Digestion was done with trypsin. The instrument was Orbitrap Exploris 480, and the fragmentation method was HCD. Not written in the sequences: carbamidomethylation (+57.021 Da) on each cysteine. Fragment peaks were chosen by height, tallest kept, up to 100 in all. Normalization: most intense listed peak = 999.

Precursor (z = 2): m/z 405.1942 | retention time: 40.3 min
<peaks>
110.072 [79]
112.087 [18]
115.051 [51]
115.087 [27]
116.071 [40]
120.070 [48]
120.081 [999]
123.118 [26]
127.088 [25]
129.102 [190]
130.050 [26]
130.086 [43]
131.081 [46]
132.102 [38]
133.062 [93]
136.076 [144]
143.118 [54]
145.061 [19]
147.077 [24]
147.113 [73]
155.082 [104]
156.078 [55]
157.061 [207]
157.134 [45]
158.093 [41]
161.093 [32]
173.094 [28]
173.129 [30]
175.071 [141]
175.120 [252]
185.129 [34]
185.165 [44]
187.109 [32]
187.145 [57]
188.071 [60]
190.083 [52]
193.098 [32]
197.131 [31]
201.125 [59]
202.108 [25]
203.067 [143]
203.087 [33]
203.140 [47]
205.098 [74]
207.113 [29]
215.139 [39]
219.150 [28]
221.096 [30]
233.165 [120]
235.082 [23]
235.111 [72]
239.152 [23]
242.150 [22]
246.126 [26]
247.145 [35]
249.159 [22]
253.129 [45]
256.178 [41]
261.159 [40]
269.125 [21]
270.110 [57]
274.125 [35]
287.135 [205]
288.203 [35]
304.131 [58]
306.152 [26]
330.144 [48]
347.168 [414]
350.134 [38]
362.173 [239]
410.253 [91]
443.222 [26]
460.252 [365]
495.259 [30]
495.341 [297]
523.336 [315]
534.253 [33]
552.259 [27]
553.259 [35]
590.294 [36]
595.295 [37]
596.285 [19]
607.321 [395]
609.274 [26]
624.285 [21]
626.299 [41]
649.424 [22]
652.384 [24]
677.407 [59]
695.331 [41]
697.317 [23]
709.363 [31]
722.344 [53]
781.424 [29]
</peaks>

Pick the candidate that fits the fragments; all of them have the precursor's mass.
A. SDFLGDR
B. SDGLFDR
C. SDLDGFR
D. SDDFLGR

A, peptide SDFLGDR. b and y ion matches: 7 for A, 4 for B, 4 for C and 4 for D.

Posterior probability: 98%
Peak annotations:
| m/z | ion |
|---|---|
| 112.087 | R-NH3 immonium |
| 120.081 | F immonium |
| 158.093 | y1-NH3+ |
| 175.071 | a2+ |
| 175.120 | y1+ |
| 203.067 | b2+ |
| 330.144 | y3-NH3+ |
| 347.168 | y3+ |
| 350.134 | b3+ |
| 443.222 | y4-NH3+ |
| 460.252 | y4+ |
| 590.294 | y5-NH3+ |
| 607.321 | y5+ |
| 722.344 | y6+ |